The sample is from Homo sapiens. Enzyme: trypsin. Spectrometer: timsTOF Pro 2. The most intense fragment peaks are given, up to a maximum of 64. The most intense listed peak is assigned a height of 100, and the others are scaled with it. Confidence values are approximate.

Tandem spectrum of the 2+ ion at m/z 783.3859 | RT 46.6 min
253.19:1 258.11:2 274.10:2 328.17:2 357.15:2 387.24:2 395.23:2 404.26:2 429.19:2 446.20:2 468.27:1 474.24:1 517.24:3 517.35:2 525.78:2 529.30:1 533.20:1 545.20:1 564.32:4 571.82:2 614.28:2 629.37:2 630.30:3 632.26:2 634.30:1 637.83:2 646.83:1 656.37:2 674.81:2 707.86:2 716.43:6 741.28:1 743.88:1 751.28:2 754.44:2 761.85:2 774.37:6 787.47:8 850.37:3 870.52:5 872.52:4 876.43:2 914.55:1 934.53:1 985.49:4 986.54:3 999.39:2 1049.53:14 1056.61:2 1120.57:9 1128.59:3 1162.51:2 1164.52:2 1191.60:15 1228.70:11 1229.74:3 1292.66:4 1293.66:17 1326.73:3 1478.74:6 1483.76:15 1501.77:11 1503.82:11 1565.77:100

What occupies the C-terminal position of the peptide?
Arginine (R)

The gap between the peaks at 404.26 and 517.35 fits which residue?
Observed difference: 113.09. Matching residue: leucine or isoleucine (L/I). Residue mass: 113.08.

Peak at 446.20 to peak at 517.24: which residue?
A difference of 71.04 is observed; it matches alanine (A), residue mass 71.04.

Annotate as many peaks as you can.
y3 (404.26), y4 (517.35), y6 (716.43), y7 (787.47), y9 (1049.53), y10 (1120.57), y11 (1191.60), y12 (1292.66), y12^2 (646.83), y13 (1478.74), b4 (446.20), b5 (517.24), b6 (632.26), b11 (1162.51), y12-18^2 (637.83), b3-18 (357.15), p-18^2 (774.37), p (1565.77), internal AAD (258.11)

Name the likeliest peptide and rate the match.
{"SWTAADM[Oxidation]AAQITKR": "99%"}

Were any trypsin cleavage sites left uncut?
Missed after K13; count 1.

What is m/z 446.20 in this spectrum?
The peak at m/z 446.20 comes from b4, that is, the first 4 residues (SWTA), charge 1+.